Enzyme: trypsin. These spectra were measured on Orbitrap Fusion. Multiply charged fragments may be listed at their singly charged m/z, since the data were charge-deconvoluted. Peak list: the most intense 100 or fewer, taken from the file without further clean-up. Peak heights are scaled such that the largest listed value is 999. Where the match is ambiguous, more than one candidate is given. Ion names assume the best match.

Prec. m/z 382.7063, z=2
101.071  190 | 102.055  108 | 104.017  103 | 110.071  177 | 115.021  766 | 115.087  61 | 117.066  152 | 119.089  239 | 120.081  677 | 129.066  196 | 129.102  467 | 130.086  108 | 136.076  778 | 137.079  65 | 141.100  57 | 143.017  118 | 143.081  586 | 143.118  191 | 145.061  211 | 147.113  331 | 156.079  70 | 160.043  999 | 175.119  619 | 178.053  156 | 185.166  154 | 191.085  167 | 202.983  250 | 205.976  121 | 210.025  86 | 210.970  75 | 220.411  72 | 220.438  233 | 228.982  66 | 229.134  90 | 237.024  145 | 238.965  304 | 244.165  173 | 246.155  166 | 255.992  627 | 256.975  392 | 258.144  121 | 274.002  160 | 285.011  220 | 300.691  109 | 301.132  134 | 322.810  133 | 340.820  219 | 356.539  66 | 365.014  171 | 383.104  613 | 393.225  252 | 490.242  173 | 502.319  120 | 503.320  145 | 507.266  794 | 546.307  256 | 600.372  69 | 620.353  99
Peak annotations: y1 175.119, y2 246.155, y3 393.225, y4 507.266, y5 620.353, b2 145.061, b3 258.144, y4-NH3 490.242, a2 117.066, imm F 120.081
Interpretation: SGLNFAR
Conf.: almost certain
Modified residues: none
Theoretical neutral mass: 763.3977 Da
Explained intensity: 23%
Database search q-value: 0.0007